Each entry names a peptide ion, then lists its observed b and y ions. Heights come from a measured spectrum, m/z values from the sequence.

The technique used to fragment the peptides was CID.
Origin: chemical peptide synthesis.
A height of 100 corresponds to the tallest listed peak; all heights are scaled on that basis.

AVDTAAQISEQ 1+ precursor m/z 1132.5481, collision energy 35
    (770.404; 100) "b8"
    (986.479; 47) "b10"
    (657.320; 23) "b7"
    (857.436; 20) "b9"
    (604.294; 9) "y5"
    (675.331; 9) "y6"
    (529.262; 7) "b6"
    (962.443; 5) "y9"
    (458.225; 3) "b5"
    (746.368; 3) "y7"
    (847.416; 3) "y8"
    (476.235; 2) "y4"

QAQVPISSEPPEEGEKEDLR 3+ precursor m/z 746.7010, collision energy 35
    (906.437; 100) "y16^2+"
    (649.815; 17) "y11^2+"
    (288.203; 14) "y2"
    (1020.000; 12) "y18^2+"
    (955.971; 7) "y17^2+"
    (801.368; 6) "y14^2+"
    (975.950; 6) "b18^2+"
    (427.230; 5) "b4"
    (328.162; 3) "b3"
    (660.367; 2) "y5"
    (714.336; 2) "y12^2+"
    (757.852; 2) "y13^2+"
    (1298.622; 2) "y11"
    (940.473; 1) "b9"

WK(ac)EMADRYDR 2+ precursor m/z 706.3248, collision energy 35
    (1237.531; 100) "b9"
    (688.312; 43) "b5"
    (609.310; 27) "y4"
    (803.339; 25) "b6"
    (486.235; 16) "b3"
    (357.192; 14) "b2"
    (480.224; 13) "b7^2+"
    (463.711; 12) "y7^2+"
    (453.209; 9) "y3"
    (613.285; 7) "y9^2+"
    (959.440; 7) "b7"
    (617.275; 6) "b4"
    (528.232; 4) "y8^2+"
    (619.269; 4) "b9^2+"
    (926.415; 4) "y7"
    (1122.504; 3) "b8"
    (290.146; 2) "y2"
    (1055.458; 2) "y8"
    (561.755; 1) "b8^2+"
    (724.337; 1) "y5"
    (795.374; 1) "y6"